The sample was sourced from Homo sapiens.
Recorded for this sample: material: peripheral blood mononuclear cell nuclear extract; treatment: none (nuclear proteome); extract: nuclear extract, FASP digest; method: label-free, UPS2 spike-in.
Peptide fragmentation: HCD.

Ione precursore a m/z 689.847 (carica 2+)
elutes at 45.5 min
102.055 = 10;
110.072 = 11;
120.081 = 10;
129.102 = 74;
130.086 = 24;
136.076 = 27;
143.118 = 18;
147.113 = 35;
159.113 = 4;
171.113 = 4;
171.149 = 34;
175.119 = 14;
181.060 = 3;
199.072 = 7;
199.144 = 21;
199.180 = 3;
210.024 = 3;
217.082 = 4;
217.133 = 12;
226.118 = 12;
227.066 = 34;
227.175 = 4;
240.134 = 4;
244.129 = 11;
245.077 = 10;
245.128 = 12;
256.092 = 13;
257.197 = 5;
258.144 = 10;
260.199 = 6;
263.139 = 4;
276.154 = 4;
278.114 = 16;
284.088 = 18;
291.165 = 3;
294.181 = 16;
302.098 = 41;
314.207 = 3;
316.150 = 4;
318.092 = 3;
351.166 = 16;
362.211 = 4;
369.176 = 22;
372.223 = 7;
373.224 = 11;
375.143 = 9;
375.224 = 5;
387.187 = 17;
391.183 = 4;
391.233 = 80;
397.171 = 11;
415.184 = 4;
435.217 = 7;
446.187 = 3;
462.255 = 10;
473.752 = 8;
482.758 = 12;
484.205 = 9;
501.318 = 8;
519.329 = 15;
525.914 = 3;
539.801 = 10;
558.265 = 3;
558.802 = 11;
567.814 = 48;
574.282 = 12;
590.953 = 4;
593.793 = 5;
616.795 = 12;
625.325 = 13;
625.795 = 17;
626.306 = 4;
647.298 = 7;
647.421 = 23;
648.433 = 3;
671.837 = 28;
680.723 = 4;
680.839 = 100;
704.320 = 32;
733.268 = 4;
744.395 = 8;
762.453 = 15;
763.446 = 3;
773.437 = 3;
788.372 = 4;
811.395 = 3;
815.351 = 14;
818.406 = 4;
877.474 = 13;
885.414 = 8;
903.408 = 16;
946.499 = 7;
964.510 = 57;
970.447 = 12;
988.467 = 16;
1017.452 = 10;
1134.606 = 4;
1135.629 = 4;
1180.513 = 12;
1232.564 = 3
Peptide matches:
* EDGLSDDKKPFK - 99%
Mods: none
Elemental formula: C60H95N15O22
Theoretical neutral mass: 1377.6776 Da
Explained intensity: 64%
Organism: Homo sapiens
Assignments: 102.055 a1, 120.081 imm F, 129.102 y1-H2O, 130.086 y1-NH3, 143.118 int. GL-CO, 147.113 y1, 171.113 int. GL, 217.082 a2, 217.133 int. PF-CO, 227.066 b2-H2O, 240.134 int. GLS-H2O, 244.129 int. DK, 245.077 b2, 245.128 int. PF, 257.197 int. KK, 258.144 int. GLS, 284.088 b3-H2O, 294.181 y2, 302.098 b3, 316.150 int. LSD, 318.092 int. SDD, 372.223 int. DKK, 373.224 y3-H2O, 387.187 a4, 391.233 y3, 397.171 b4-H2O, 415.184 b4, 446.187 int. SDDK, 473.752 y8-H2O++, 482.758 y8++, 484.205 b5-H2O, 501.318 y4-H2O, 519.329 y4, 558.802 y10-H2O++, 567.814 y10++, 616.795 b11++, 625.325 y11++, 647.421 y5, 680.839 precursor-H2O++, 762.453 y6, 877.474 y7, 946.499 y8-H2O, 964.510 y8, 970.447 b9-H2O, 988.467 b9, 1134.606 y10, 1232.564 b11